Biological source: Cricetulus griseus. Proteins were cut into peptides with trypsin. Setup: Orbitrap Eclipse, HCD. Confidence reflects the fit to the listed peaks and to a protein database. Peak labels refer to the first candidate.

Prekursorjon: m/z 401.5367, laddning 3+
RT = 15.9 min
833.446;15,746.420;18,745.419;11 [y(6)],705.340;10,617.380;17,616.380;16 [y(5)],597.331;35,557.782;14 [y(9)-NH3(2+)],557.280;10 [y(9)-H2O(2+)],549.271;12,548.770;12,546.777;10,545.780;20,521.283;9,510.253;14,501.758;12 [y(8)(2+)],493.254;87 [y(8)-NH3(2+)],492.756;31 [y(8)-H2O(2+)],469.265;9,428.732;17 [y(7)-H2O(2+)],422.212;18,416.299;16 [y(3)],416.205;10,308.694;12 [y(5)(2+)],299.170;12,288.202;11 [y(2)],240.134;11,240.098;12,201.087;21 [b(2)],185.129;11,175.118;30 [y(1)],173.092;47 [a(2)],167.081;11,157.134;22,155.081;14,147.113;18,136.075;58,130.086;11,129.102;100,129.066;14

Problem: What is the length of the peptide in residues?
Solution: Peptide length = 10 residues.

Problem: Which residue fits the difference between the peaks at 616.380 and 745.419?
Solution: Measured gap 129.039 versus residue mass 129.043: a match to glutamate (E).

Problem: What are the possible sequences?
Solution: AEQEEAEKLR
P(correct): 0.99